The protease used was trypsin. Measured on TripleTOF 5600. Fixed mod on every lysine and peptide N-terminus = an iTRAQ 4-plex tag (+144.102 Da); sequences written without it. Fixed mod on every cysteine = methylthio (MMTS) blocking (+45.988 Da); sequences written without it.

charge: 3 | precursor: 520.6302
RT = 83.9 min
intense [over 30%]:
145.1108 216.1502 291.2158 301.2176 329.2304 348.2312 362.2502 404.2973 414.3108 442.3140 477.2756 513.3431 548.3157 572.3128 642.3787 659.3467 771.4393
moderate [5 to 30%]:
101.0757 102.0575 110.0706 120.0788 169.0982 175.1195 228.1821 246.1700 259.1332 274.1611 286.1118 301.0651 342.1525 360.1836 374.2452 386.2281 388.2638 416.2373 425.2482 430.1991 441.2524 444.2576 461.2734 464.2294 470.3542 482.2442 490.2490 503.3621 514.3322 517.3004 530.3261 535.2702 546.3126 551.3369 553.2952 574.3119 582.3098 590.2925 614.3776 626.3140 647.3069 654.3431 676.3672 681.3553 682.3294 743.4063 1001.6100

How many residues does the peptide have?
It has 12 residues.

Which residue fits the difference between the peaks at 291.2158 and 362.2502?
The match is alanine (A): gap 71.0344, residue mass 71.0371.

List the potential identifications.
ALIAEEIQADAK
How sure: 99%

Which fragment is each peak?
whole tag 145.1108, b1 216.1502, y1 291.2158, b2 329.2304, y2 362.2502, y6-H2O²⁺ 386.2281, b3 442.3140, y3 477.2756, b4 513.3431, y4 548.3157, y5-NH3 659.3467, y5 676.3672, b6 771.4393

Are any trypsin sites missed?
There are none.

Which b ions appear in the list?
b1, b2, b3, b4 and b6.